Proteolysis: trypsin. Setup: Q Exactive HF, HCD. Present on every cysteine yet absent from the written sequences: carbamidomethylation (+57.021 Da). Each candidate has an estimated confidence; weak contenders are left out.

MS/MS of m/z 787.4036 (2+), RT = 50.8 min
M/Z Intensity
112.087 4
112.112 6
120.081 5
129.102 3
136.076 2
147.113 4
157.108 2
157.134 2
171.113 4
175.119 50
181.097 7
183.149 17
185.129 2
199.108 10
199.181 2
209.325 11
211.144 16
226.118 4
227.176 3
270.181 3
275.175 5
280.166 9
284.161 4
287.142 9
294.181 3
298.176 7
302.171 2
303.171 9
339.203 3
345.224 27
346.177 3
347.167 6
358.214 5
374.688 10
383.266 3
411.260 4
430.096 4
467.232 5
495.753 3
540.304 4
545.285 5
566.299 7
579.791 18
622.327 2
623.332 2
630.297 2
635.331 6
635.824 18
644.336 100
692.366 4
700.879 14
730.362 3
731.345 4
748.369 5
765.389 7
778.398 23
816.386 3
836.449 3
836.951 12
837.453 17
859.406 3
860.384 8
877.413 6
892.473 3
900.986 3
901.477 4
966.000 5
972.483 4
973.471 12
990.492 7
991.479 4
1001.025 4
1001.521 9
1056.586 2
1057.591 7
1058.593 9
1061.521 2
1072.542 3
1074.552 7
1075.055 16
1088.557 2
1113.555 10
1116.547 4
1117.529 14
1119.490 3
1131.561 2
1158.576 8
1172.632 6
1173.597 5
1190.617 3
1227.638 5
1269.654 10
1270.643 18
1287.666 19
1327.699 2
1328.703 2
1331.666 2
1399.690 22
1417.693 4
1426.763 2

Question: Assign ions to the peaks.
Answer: 644.336 y12^2 | 175.119 y1 | 778.398 precursor-H2O^2 | 1399.690 b13 | 1287.666 y12 | 635.824 y12-NH3^2 | 1270.643 y12-NH3 | 183.149 int IP-CO | 211.144 int IP | 700.879 y13^2 | 973.471 y9-NH3 | 199.108 int PT | 1269.654 y12-H2O | 374.688 y7^2 | 287.142 b2 | 280.166 int PTV-H2O | 860.384 y8-NH3 | 298.176 int PTV | 566.299 b5-H2O | 990.492 y9 | 181.097 int PT-H2O | 635.331 y12-H2O^2 | 347.167 y3 | 877.413 y8 | 545.285 y10^2 | 1227.638 b11 | 748.369 y7 | 467.232 b4-H2O | 411.260 int IPTV | 692.366 y13-NH3^2 | 731.345 y7-NH3 | 972.483 y9-H2O | 112.087 imm(R-NH3) | 540.304 int PTVIE | 171.113 int PT-CO | 730.362 y7-H2O | 1072.542 y10-NH3 | 859.406 y8-H2O | 1190.617 y11 | 495.753 y9^2 | 630.297 y6-NH3 | 157.108 y1-H2O

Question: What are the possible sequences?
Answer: (ac)-MIPTVIETSGRGDR
How sure: 0.99
Other contenders: nothing close

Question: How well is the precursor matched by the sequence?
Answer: A theoretical m/z of 787.4038 puts the error at -0.2 ppm.